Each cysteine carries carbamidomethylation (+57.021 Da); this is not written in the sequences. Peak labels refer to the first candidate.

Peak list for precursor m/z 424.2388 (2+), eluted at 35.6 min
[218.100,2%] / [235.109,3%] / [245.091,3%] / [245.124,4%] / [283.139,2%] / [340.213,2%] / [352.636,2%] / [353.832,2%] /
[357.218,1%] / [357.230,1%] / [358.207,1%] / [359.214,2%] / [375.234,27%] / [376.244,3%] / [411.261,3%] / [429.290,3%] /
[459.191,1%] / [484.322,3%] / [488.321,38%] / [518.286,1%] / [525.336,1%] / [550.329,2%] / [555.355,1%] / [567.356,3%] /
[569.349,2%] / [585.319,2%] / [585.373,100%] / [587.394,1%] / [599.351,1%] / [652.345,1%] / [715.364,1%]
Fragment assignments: 375.234 [y3]; 488.321 [y4]; 585.373 [y5]; 245.124 [y2-NH3]; 357.230 [y3-H2O]; 358.207 [y3-NH3]; 567.356 [y5-H2O]; 245.091 [b2-H2O]; 235.109 [a2]; 411.261 [int. PILS]
Peptide: DFPILSR (prob. 98%)
Mods: none; Molecular formula: C39H62N10O11; Error: +3.6 ppm; Bond coverage: 3 of 6; Protein match: Cysteine desulfurase (BruAb1_0943, Q57DH7); Position in protein: 19-25; Precursor neutral mass: 846.463 Da; Stretches of unproven order: D1-F2, L5-R7

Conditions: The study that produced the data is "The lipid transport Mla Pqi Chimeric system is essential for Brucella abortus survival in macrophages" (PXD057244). The biological source of the sample is Brucella abortus. The sample: material: cell lysate; extract: Strep-tag affinity pull-down of MpcA (MagStrep XT beads). For digestion, trypsin was used. The data come from timsTOF Pro.